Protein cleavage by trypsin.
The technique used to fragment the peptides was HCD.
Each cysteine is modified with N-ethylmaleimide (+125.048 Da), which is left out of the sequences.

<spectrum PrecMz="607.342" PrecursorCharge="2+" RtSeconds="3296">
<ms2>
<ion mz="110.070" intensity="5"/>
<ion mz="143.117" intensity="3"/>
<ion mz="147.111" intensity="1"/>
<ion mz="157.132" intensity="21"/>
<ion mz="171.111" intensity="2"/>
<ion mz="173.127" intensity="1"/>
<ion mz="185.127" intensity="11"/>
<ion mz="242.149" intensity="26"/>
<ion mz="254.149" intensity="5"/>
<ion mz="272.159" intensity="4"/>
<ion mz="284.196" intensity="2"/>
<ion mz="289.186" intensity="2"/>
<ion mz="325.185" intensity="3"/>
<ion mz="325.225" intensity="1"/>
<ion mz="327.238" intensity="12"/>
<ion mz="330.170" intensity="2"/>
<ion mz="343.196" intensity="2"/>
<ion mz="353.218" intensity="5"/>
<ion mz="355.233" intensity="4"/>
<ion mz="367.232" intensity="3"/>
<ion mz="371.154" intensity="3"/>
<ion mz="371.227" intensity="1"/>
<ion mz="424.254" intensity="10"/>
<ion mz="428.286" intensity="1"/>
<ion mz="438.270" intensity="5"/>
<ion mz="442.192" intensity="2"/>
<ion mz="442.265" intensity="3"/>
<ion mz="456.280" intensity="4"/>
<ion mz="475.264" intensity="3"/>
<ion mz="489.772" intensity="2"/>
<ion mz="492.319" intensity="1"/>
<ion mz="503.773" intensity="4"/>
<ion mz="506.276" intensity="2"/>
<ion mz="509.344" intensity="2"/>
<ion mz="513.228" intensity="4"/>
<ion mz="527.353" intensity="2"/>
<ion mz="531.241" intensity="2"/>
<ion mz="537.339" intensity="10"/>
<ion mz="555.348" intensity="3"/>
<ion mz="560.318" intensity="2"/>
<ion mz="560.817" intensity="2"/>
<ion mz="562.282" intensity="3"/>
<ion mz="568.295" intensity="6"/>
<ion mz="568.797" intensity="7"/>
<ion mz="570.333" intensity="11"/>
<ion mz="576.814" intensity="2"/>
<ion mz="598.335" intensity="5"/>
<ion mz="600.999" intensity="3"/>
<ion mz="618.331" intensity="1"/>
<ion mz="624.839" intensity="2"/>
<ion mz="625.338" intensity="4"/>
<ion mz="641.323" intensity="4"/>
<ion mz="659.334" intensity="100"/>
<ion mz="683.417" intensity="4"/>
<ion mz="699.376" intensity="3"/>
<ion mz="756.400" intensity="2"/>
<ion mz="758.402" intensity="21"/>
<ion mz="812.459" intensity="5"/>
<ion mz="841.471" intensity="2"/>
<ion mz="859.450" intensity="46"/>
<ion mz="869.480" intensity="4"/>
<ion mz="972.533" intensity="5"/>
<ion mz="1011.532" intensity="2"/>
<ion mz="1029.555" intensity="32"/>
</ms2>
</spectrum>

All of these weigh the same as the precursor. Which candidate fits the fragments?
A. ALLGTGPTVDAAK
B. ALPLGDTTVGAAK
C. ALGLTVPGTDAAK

Choose C, ALGLTVPGTDAAK.

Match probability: 0.99
Interpreted peaks:
y(1)+: 147.111
y(3)+: 289.186
y(6)+: 562.282
y(7)+: 659.334
y(7)++: 330.170
y(8)+: 758.402
y(9)+: 859.450
y(10)+: 972.533
y(11)+: 1029.555
b(2)+: 185.127
b(3)+: 242.149
b(4)+: 355.233
b(5)+: 456.280
b(6)+: 555.348
y(3)-NH3+: 272.159
y(7)-H2O+: 641.323
y(11)-H2O++: 506.276
b(5)-H2O+: 438.270
b(6)-H2O+: 537.339
a(2)+: 157.132
a(4)+: 327.238
a(5)+: 428.286
a(6)+: 527.353
precursor-H2O++: 598.335
int LG-CO: 143.117
int LG: 171.111
int VPG: 254.149
int LGL: 284.196
int PGTD: 371.154
int GLTV: 371.227
int PGTDA: 442.192
int PGTDAA: 513.228